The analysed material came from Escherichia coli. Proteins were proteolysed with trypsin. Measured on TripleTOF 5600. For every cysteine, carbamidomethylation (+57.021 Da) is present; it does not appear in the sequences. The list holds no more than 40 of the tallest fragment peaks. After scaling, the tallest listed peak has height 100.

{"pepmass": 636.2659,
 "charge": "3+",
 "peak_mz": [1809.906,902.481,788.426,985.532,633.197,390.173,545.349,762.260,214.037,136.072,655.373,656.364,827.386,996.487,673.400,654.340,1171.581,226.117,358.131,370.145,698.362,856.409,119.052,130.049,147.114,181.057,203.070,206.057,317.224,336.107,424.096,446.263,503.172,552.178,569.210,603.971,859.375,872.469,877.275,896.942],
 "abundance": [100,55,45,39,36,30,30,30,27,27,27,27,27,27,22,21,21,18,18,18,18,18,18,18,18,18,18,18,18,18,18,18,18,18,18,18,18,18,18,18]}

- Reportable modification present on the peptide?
  Yes, modified as follows: oxidation on M1 and phosphorylation on Y4.

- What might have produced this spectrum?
  M[Oxidation]EIY[Phospho]ENENDQVEAVK - confident, 99%

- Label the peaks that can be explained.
  147.11 = y1, 317.22 = y3, 446.26 = y4, 673.40 = y6, 788.43 = y7, 902.48 = y8, 390.17 = b3, 633.20 = b4, 762.26 = b5, 655.37 = y6-18, 656.36 = y6-17, 569.21 = b4-64

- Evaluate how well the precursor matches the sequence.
  The m/z calculates to 636.2641, so the error is +2.9 ppm.

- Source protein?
  Ancillary SecYEG translocon subunit (yfgM, P76576), residues 1 to 15.

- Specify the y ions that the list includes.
  y1, y3, y4, y6, y7 and y8.

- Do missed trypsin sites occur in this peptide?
  No missed cleavages.